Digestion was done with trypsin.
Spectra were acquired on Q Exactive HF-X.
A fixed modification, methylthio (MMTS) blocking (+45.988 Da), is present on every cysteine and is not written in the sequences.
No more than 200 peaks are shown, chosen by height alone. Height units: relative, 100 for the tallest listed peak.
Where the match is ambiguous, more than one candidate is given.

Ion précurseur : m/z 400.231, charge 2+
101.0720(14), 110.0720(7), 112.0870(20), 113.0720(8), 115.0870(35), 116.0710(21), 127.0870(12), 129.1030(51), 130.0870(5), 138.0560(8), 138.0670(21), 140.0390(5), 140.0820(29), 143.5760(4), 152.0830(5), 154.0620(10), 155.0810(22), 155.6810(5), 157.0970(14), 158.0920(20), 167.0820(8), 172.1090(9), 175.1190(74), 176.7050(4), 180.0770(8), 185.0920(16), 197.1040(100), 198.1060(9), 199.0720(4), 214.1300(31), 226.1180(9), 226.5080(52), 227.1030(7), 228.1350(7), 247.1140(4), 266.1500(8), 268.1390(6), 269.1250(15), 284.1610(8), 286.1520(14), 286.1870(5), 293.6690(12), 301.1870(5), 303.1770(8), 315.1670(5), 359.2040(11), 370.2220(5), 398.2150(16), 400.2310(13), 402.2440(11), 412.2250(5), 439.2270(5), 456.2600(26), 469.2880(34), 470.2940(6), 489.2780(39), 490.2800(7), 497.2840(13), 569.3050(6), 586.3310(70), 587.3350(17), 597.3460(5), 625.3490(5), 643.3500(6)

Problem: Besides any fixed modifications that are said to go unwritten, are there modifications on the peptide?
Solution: No, none to report.

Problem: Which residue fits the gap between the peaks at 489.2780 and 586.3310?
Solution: Subtraction gives 97.0530, which matches the residue mass of proline (P) (97.0528).

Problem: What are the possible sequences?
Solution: GRPSVQR (confidence 98%)

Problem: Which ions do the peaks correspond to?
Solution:
  101.07 imm(Q)
  112.09 imm(R-NH3)
  157.10 internal PS-CO
  158.09 y1-NH3
  167.08 internal PS-H2O
  175.12 y1
  185.09 internal PS
  197.10 b2-NH3
  198.11 b2-NH3 13C
  214.13 b2
  228.14 internal VQ
  266.15 internal PSV-H2O
  284.16 internal PSV
  286.15 y2-NH3
  293.67 y5++
  303.18 y2
  315.17 internal SVQ
  370.22 a4
  398.22 b4
  400.23 p++
  402.24 y3
  469.29 a5
  470.29 a5 13C
  489.28 y4
  490.28 y4 13C
  497.28 b5
  569.31 y5-NH3
  586.33 y5
  587.34 y5 13C